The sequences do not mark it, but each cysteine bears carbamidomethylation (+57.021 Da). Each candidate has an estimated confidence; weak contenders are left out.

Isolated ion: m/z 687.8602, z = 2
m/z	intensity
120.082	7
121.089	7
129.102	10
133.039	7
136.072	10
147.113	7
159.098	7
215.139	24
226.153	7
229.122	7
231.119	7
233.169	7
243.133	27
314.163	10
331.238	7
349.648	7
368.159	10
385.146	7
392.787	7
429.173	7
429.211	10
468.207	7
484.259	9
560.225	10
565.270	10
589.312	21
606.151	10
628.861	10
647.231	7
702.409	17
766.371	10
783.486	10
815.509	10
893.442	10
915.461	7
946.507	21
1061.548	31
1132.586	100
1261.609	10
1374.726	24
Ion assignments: 129.10: y1-H2O, 147.11: y1, 215.14: a2, 243.13: b2, 331.24: y3, 589.31: y5, 702.41: y6, 915.46: b8, 1061.55: y9, 1132.59: y10
Assignment: LEADMLLEEAIK, 0.99
Monoisotopic mass: 1373.7112 Da | Mass error: -3.9 ppm | Intensity explained: 47% | Backbone bonds with an ion: 7 of 11 | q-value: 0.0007 | Protein match: Protein DJ-1 B like (CEY00_Acc13483, A0A2R6QX93) | Residues: 259-270 | Taxon: Actinidia chinensis | Order taken from the database: L1-E2, D4-L6, A10-I11

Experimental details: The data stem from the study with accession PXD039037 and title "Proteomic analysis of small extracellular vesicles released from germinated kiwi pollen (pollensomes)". This sample is of Actinidia chinensis origin. Experimental condition: material: extracellular vesicles from pollen; treatment: germinated pollen; medium: germination medium (10% sucrose, boric acid, calcium nitrate). Enzyme used for proteolysis: trypsin. Instrument of acquisition: TripleTOF 6600.